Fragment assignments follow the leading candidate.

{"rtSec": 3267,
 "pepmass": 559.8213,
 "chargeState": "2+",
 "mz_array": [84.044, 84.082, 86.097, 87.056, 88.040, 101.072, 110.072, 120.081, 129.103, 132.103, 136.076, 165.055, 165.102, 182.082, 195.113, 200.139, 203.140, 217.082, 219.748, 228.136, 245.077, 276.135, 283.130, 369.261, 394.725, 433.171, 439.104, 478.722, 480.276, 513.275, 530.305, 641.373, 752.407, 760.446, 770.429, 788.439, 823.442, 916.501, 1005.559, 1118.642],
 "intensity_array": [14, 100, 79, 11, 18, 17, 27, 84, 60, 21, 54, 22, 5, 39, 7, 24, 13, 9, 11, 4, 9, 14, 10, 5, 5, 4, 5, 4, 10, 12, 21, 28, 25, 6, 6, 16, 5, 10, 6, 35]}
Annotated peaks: y1 at 132.103; y2 at 203.140; b2 at 228.136; b4 at 513.275; b5 at 641.373; b6 at 788.439; b6^2+ at 394.725; b7 at 916.501; b6-18 at 770.429; a1 at 87.056; a2 at 200.139; a6 at 760.446; immonium E-18 at 84.044; immonium K-17 at 84.082; immonium L/I at 86.097; immonium Q at 101.072; immonium F at 120.081
Matches:
#1 NLREKFQAL	confident
Chemical formula: C50H83N15O14; Theoretical neutral mass: 1117.6244 Da; Precursor error: +3.3 ppm; Matched intensity: 53%; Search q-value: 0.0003; Protein: Pleckstrin homology domain-containing family G member 3 (PLEKHG3, A1L390); Measured neutral mass: 1117.628 Da

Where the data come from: The sample was prepared from Homo sapiens. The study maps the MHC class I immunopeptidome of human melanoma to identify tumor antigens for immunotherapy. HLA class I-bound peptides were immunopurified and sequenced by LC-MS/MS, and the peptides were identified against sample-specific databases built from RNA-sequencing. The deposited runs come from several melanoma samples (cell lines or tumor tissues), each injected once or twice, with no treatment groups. Conditions of this sample: extract: MHC class I immunoprecipitated peptides. No protease was used to prepare these peptides. Source instrument: orbitrap.